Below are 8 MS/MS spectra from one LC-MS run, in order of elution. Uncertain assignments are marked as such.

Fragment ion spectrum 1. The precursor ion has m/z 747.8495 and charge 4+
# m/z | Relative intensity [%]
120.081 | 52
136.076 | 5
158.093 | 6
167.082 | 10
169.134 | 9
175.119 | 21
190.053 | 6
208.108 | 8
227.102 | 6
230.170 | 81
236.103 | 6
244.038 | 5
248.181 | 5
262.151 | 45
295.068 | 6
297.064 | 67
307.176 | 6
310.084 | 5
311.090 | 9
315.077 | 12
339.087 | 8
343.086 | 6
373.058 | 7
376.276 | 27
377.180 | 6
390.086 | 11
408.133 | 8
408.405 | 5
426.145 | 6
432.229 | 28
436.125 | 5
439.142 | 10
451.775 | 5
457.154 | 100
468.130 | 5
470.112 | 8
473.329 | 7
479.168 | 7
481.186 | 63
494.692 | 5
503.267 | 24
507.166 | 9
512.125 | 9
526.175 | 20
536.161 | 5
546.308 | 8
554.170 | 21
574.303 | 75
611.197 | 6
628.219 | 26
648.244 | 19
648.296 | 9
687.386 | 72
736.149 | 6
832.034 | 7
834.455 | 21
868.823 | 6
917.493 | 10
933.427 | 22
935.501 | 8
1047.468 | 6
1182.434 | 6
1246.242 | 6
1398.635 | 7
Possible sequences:
1) [TMT6plex]-SDAALFTLEEGSS[Phospho]PVQNPSTAAEDSR	0.65
2) [TMT6plex]-SDAALFTLEEGS[Phospho]SPVQNPSTAAEDSR	0.15
3) [TMT6plex]-SDAALFT[Phospho]LEEGSSPVQNPSTAAEDSR	0.05
Same sequence; the site is what is uncertain.
Fragment matches under the best match:
- y1, 175.12
- y2, 262.15
- y3, 377.18
- y6, 648.30
- y9, 933.43
- y10, 1047.47
- b2, 432.23
- b3, 503.27
- b4, 574.30
- b5, 687.39
- b6, 834.46
- b7, 935.50
- y1-NH3, 158.09
- b7-H2O, 917.49
- a4, 546.31
- imm. F, 120.08
- intact tag, 230.17

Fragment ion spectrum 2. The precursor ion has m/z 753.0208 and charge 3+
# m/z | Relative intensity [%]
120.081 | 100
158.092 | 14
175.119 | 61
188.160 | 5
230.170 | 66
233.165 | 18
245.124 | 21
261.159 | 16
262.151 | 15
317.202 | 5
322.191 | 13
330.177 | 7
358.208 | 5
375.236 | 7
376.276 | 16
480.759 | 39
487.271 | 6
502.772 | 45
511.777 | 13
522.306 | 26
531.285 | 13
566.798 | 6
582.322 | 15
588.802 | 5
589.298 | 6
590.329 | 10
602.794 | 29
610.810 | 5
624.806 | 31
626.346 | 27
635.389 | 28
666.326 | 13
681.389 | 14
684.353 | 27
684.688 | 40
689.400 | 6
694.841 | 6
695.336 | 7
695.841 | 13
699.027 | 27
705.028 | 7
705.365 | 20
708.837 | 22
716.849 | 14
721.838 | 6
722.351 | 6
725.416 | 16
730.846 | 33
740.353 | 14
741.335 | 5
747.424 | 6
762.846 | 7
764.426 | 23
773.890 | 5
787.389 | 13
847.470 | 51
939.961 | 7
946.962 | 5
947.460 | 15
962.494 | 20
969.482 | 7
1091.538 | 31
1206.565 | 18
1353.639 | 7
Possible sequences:
1) [TMT6plex]-STS[Phospho]RVFDEDM[Oxidation]EIFISR	0.55
2) [TMT6plex]-ST[Phospho]SRVFDEDM[Oxidation]EIFISR	0.40
Same sequence; the site is what is uncertain.
Fragment matches under the best match:
- y1, 175.12
- y2, 262.15
- y3, 375.24
- y4, 522.31
- y5, 635.39
- y6, 764.43
- b1, 317.20
- y1-NH3, 158.09
- y2-NH3, 245.12
- y3-NH3, 358.21
- y7-CH4SO, 847.47
- y8-CH4SO, 962.49
- y9-CH4SO, 1091.54
- y10-CH4SO, 1206.57
- y11-CH4SO, 1353.64
- b3-H3PO4, 487.27
- b4-H3PO4 2+, 322.19
- b6-H2O, 969.48
- b7-H3PO4 2+, 502.77
- b9-H3PO4 2+, 624.81
- b11-H3PO4 2+, 762.85
- imm. F, 120.08
- intact tag, 230.17

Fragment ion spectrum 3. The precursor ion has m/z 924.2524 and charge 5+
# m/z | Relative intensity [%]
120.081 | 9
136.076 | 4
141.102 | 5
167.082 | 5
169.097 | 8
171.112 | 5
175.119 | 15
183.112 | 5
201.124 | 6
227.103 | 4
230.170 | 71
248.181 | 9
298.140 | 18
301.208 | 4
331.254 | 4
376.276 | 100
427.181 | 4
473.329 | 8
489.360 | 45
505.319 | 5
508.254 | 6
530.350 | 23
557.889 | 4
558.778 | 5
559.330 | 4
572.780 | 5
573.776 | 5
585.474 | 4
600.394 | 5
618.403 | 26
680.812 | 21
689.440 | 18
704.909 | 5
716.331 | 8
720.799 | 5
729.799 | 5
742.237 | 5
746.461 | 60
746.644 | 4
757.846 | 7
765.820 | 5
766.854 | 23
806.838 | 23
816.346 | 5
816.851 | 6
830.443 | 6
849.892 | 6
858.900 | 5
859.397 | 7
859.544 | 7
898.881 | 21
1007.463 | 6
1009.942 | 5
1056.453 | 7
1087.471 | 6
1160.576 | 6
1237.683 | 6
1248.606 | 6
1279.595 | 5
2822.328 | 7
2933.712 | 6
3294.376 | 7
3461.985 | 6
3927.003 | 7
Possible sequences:
1) [TMT6plex]-RDTAGSES[Phospho]ESEATPSPAEESGSGEDK[TMT6plex]EVEISAIGAEIK[TMT6plex]	0.55
2) [TMT6plex]-RDTAGS[Phospho]ESESEATPSPAEESGSGEDK[TMT6plex]EVEISAIGAEIK[TMT6plex]	0.25
3) [TMT6plex]-RDT[Phospho]AGSESESEATPSPAEESGSGEDK[TMT6plex]EVEISAIGAEIK[TMT6plex]	0.05
Same sequence; the site is what is uncertain.
Fragment matches under the best match:
- y1, 376.28
- y2, 489.36
- y3, 618.40
- y4, 689.44
- y5, 746.46
- y6, 859.54
- b11 2+, 729.80
- b18 2+, 1056.45
- y3-H2O, 600.39
- b8-H3PO4 2+, 508.25
- b9-H3PO4 2+, 572.78
- b11-H3PO4 2+, 680.81
- b11-H2O 2+, 720.80
- b12-H3PO4 2+, 716.33
- b13-H3PO4 2+, 766.85
- b13-H2O 2+, 806.84
- b15-H3PO4 2+, 858.90
- b15-H2O 2+, 898.88
- b18-H3PO4 2+, 1007.46
- PA-CO internal, 141.10
- PA internal, 169.10
- IG internal, 171.11
- IS-H2O internal, 183.11
- IS internal, 201.12
- PAE internal, 298.14
- PAEE internal, 427.18
- intact tag, 230.17
- b15-H3PO4 2+ 13C, 859.40

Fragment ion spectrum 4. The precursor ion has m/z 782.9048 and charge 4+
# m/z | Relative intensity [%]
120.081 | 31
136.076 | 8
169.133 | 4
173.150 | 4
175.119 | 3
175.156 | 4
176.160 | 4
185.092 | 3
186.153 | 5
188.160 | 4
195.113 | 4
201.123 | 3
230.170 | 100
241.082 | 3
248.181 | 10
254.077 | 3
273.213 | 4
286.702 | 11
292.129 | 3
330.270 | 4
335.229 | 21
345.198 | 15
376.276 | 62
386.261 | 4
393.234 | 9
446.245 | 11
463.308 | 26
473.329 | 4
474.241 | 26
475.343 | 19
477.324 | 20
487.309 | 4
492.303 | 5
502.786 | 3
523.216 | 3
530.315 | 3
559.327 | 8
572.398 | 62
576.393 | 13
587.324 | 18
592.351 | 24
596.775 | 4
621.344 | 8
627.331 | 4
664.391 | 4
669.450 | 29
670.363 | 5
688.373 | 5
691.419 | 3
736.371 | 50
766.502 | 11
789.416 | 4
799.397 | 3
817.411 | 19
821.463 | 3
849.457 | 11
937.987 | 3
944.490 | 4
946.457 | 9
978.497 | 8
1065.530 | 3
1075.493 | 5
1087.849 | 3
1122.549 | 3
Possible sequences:
1) [TMT6plex]-DELTEEES[Phospho]LSGK[TMT6plex]DYLDPPPVK[TMT6plex]	0.40
2) [TMT6plex]-DELTEEESLS[Phospho]GK[TMT6plex]DYLDPPPVK[TMT6plex]	0.30
3) [TMT6plex]-DELTEEESLSGK[TMT6plex]DY[Phospho]LDPPPVK[TMT6plex]	0.25
Same sequence; the site is what is uncertain.
Fragment matches under the best match:
- y1, 376.28
- y2, 475.34
- y3, 572.40
- y3 2+, 286.70
- y4, 669.45
- y4 2+, 335.23
- y5, 766.50
- b1, 345.20
- b2, 474.24
- b3, 587.32
- b4, 688.37
- b5, 817.41
- b6, 946.46
- b7, 1075.49
- b4-H2O, 670.36
- b5-H2O, 799.40
- a2, 446.25
- a3, 559.33
- a5, 789.42
- PP internal, 195.11
- LS internal, 201.12
- GK[TMT6plex]D internal, 530.32
- imm. Y, 136.08
- intact tag, 230.17

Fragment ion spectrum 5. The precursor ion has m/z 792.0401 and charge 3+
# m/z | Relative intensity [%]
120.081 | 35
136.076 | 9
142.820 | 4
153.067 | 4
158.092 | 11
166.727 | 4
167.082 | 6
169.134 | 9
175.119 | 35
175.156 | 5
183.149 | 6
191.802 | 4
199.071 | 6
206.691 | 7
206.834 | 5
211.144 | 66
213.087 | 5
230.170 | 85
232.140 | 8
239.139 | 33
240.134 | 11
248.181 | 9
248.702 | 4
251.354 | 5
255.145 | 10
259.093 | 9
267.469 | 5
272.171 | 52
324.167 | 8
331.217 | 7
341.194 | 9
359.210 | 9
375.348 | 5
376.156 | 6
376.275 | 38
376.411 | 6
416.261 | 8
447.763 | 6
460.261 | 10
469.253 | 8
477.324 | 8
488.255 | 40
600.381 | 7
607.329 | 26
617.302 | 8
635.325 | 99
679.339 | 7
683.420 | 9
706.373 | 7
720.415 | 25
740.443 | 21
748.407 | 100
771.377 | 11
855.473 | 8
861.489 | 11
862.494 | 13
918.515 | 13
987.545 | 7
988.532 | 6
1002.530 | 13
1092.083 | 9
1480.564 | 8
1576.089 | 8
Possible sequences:
1) [TMT6plex]-EEFLIGSIEEESQSQS[Phospho]PR	0.98
Theoretical neutral mass: 2373.0940 Da | Explained intensity: 58% | Order not shown by the fragments: S7-S16
Fragment matches:
- y1, 175.12
- y2, 272.17
- b1, 359.21
- b2, 488.26
- b3, 635.33
- b4, 748.41
- b5, 861.49
- b6, 918.52
- y1-NH3, 158.09
- y2-NH3, 255.15
- y3-H3PO4, 341.19
- y4-H3PO4, 469.25
- y7-H3PO4, 771.38
- a1, 331.22
- a2, 460.26
- a3, 607.33
- a4, 720.42
- EE internal, 259.09
- imm. F, 120.08
- intact tag, 230.17

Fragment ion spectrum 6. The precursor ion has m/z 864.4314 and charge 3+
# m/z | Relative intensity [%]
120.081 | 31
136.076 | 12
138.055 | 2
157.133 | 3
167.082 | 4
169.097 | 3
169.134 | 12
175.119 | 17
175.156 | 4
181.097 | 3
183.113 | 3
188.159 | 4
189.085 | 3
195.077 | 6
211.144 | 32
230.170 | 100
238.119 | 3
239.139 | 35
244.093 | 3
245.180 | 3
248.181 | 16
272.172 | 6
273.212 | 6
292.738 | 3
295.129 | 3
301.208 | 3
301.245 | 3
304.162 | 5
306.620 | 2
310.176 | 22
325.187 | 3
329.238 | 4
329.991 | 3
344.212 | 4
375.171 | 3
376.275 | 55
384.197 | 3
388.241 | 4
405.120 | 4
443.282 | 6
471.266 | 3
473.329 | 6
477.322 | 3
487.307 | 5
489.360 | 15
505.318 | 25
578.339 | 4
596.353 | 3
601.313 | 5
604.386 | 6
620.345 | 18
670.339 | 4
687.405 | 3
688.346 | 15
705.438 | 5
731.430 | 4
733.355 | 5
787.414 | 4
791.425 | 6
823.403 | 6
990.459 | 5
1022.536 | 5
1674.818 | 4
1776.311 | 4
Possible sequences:
1) [TMT6plex]-ASSEET[Phospho]SSIDTNELITDLK[TMT6plex]	0.35
2) [TMT6plex]-ASSEETS[Phospho]SIDTNELITDLK[TMT6plex]	0.25
3) [TMT6plex]-ASSEETSS[Phospho]IDTNELITDLK[TMT6plex]	0.20
4) [TMT6plex]-ASSEETSSIDT[Phospho]NELITDLK[TMT6plex]	0.10
Same sequence; the site is what is uncertain.
Fragment matches under the best match:
- y1, 376.28
- y2, 489.36
- y2 2+, 245.18
- y3, 604.39
- y4, 705.44
- b1, 301.21
- b2, 388.24
- b5, 733.36
- y4-H2O 2+, 344.21
- b8-H3PO4, 990.46
- a1, 273.21
- intact tag, 230.17

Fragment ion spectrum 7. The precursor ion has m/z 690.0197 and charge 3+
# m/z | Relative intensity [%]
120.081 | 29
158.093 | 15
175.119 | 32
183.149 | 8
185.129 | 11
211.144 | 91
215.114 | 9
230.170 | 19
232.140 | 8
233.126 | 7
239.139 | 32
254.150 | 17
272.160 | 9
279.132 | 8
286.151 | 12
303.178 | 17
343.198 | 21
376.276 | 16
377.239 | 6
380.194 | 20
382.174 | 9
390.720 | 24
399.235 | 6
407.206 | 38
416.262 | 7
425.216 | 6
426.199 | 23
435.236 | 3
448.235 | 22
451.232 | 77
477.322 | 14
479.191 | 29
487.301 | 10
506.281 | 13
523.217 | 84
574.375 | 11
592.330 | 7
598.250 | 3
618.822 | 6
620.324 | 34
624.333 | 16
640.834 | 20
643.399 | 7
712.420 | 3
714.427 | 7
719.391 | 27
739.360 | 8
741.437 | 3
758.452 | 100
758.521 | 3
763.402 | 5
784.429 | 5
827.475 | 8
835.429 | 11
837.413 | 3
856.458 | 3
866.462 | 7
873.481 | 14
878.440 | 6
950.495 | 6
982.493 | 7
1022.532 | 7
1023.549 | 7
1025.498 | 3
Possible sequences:
1) [TMT6plex]-FENVFSSISSS[Phospho]PTK[TMT6plex]	0.50
2) [TMT6plex]-FENVFSSISS[Phospho]SPTK[TMT6plex]	0.10
3) [TMT6plex]-FENVFSSIS[Phospho]SSPTK[TMT6plex]	0.10
4) [TMT6plex]-FENVFSS[Phospho]ISSSPTK[TMT6plex]	0.10
Same sequence; the site is what is uncertain.
Fragment matches under the best match:
- y1, 376.28
- y2, 477.32
- y3, 574.38
- b1, 377.24
- b2, 506.28
- b3, 620.32
- b4, 719.39
- b5, 866.46
- y4-H3PO4, 643.40
- a3, 592.33
- imm. F, 120.08
- intact tag, 230.17

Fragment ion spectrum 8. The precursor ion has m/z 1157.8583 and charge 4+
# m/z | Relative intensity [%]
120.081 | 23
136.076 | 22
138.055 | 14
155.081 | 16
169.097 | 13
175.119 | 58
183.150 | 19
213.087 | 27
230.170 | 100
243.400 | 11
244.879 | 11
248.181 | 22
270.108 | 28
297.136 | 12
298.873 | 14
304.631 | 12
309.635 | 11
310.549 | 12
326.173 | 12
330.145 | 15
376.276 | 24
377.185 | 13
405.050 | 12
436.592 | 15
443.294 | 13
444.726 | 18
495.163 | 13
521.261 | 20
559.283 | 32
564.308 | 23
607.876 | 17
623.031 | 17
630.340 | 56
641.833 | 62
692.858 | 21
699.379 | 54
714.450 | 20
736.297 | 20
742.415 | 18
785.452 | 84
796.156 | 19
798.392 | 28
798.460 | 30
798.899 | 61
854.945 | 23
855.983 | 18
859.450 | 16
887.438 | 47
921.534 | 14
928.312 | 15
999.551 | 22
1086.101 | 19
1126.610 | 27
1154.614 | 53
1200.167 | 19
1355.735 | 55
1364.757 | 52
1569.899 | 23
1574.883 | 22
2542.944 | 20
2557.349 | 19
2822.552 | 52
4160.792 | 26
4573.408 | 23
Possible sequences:
1) [TMT6plex]-REDQEPGLQTPDLILS[Phospho]EVEDEK[TMT6plex]PK[TMT6plex]DVDLLPASER	0.90
Theoretical neutral mass: 4627.3878 Da | Explained intensity: 36% | Order not shown by the fragments: R1-D3, Q4-E5, P6-G7, L8-Q9, T10-D12, I14-D25, V26-D27, P30-E33
Fragment matches:
- y1, 175.12
- y5, 559.28
- y7, 785.45
- y9, 999.55
- b3, 630.34
- b5, 887.44
- b7 2+, 521.26
- b9 2+, 641.83
- b12 2+, 798.39
- b13 2+, 854.95
- y21-H3PO4, 2822.55
- a5, 859.45
- PDL internal, 326.17
- intact tag, 230.17

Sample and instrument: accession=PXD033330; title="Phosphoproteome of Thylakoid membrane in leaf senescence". The sample analysed here came from Arabidopsis thaliana. Thylakoid membrane proteins digested, TMT 6-plex labelled, mid-pH RPLC fractionated (24 concatenated fractions, 12 combined for Fe3+-NTA IMAC phosphopeptide enrichment); nanoLC (100 cm C18, 240 min gradient) Q Exactive HCD data-dependent acquisition. enzyme=trypsin. Instrument: Q Exactive.